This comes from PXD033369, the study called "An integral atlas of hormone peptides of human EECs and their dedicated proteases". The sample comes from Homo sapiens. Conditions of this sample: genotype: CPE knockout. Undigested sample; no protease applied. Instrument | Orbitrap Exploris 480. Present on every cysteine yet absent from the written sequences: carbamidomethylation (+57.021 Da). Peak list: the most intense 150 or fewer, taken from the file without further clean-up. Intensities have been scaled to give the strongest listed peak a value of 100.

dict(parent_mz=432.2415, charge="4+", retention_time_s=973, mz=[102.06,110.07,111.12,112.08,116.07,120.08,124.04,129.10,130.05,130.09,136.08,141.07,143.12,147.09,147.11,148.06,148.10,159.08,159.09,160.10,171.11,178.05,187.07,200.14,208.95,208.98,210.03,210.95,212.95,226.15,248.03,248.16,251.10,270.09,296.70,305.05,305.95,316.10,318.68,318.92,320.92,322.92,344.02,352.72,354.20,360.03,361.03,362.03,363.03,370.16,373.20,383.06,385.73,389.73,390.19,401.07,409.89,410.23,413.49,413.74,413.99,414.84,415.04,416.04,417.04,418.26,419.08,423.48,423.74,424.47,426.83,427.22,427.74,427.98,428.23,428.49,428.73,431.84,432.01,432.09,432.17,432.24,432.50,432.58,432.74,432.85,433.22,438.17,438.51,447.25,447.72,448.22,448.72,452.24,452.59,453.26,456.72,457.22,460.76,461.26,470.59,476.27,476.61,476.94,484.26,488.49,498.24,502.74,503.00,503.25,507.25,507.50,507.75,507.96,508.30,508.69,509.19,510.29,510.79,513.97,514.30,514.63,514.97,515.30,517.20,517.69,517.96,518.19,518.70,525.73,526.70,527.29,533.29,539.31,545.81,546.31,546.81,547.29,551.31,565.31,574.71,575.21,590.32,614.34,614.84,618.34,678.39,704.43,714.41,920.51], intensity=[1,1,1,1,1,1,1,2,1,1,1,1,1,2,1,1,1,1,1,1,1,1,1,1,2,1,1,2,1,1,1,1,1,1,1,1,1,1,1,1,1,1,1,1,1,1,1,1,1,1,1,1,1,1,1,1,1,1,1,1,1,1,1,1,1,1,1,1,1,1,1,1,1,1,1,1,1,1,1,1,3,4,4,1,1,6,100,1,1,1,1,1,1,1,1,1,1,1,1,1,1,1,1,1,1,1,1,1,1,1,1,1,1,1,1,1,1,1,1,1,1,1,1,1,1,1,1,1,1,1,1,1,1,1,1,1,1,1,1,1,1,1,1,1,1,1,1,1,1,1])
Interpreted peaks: y1 = 147.11 | y2 = 248.16 | y4 = 418.26 | y7 = 704.43 | y7++ = 352.72 | y9 = 920.51 | y9++ = 460.76 | y10++ = 510.29 | y11++ = 545.81 | y12++ = 614.34 | y12+++ = 409.89 | y13++ = 678.39 | y13+++ = 452.59 | y14+++ = 476.27 | y15+++ = 513.97 | y15++++ = 385.73 | b2 = 187.07 | b6++ = 318.68 | b7++ = 354.20 | b9++ = 447.25 | b16+++ = 527.29 | y1-H2O = 129.10 | y1-NH3 = 130.09 | y2-NH3++ = 116.07 | y9-NH3++ = 452.24 | b6-H2O = 618.34 | a2 = 159.08 | p-H2O++++ = 427.74 | p-NH3++++ = 427.98 | p++++ = 432.24 | Imm-E = 102.06 | Imm-H = 110.07 | y12+++ isotope = 410.23 | p-NH3++++ isotope = 428.23 | p-NH3++++ 2nd isotope = 428.49 | y9++ isotope = 461.26 | y14+++ isotope = 476.61 | y14+++ 2nd isotope = 476.94 | y10++ isotope = 510.79 | y15+++ isotope = 514.30 | y15+++ 2nd isotope = 514.63 | y15+++ 3rd isotope = 514.97 | y11++ isotope = 546.31 | y11++ 2nd isotope = 546.81
Shortlist: {"GELAKHAVSEGTKAVTK": "99%"}
Theoretical neutral mass: 1724.9421 Da | Mass error: -3.0 ppm | Matched intensity: 12% | Bonds covered: 12 of 16 | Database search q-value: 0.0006